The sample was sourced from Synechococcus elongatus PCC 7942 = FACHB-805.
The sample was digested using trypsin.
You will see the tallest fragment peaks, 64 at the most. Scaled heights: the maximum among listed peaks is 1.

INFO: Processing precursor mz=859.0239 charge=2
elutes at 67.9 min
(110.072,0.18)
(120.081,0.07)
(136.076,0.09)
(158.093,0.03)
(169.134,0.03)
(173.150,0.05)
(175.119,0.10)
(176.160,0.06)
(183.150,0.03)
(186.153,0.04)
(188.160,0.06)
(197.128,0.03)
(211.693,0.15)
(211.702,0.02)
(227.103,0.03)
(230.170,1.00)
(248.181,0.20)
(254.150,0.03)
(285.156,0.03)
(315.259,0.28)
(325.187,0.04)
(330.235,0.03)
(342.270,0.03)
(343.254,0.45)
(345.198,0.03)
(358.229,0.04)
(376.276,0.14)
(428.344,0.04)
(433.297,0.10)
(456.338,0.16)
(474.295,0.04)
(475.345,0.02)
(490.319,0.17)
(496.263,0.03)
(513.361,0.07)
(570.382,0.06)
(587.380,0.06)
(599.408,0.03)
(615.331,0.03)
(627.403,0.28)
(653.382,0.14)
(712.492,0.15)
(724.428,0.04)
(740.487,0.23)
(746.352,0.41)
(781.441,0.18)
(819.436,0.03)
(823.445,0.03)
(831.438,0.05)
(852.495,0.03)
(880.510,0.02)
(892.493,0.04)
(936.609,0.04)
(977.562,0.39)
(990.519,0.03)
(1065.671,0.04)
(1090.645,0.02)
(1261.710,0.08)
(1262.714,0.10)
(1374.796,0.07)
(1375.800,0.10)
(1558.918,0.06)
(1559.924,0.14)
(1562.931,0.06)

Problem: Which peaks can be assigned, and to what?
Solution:
376.276,y1
433.297,y2
490.319,y3
653.382,y4
781.441,y6
880.510,y7
977.562,y8
1090.645,y9
1261.710,y12
1374.796,y13
343.254,b1
456.338,b2
513.361,b3
570.382,b4
627.403,b5
740.487,b6
936.609,b8
315.259,a1
428.344,a2
599.408,a5
712.492,a6
169.134,internal PV-CO
197.128,internal PV
254.150,internal PVG
285.156,internal IGGG
325.187,internal GGLP
136.076,immonium Y
230.170,whole tag
1262.714,y12 13C
1375.800,y13 13C

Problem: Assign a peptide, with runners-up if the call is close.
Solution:
1) [TMT6plex]-IIGGGLPVGAYGGK[TMT6plex]: 99%

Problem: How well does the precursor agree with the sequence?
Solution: Using the theoretical m/z of 859.0243, one obtains an error of -0.4 ppm.

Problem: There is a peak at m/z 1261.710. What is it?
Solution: m/z 1261.710 is due to y12, that is, the last 12 residues (GGGLPVGAYGGK), charge 1+.

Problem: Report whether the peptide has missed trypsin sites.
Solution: No.